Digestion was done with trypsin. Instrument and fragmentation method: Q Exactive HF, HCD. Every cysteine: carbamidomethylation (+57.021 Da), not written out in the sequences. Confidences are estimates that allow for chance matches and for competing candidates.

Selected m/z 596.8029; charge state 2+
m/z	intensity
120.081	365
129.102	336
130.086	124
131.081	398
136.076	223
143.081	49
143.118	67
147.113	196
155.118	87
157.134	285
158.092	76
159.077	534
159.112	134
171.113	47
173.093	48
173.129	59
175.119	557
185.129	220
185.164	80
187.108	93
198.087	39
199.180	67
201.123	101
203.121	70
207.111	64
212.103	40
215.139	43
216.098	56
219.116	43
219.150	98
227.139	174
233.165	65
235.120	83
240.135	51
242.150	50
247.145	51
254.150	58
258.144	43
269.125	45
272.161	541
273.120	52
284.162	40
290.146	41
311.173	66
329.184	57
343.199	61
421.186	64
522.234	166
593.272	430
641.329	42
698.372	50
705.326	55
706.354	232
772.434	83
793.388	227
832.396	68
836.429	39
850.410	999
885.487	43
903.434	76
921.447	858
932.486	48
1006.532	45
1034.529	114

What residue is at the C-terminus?
R = arginine.

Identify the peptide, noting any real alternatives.
SALAGSIATMDR
Probability: 99%

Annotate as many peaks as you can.
131.081 a2, 157.134 int. AL-CO, 158.092 y1-NH3, 159.077 b2, 173.093 int. AT, 173.129 int. SI-CO, 175.119 y1, 185.129 int. AL, 198.087 int. AGS-H2O, 201.123 int. SI, 216.098 int. AGS, 240.135 int. GSI-H2O, 242.150 int. LAG, 254.150 b3-H2O, 258.144 int. GSI, 272.161 b3, 273.120 y2-NH3, 290.146 y2, 329.184 int. LAGS, 343.199 b4, 421.186 y3, 522.234 y4, 593.272 y5, 706.354 y6, 793.388 y7, 832.396 y8-H2O, 850.410 y8, 903.434 y9-H2O, 921.447 y9, 1034.529 y10

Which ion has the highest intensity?
Peak at m/z 850.410, assigned y8: the last 8 residues (GSIATMDR), charge 1+.

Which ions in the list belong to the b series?
b2, b3 and b4.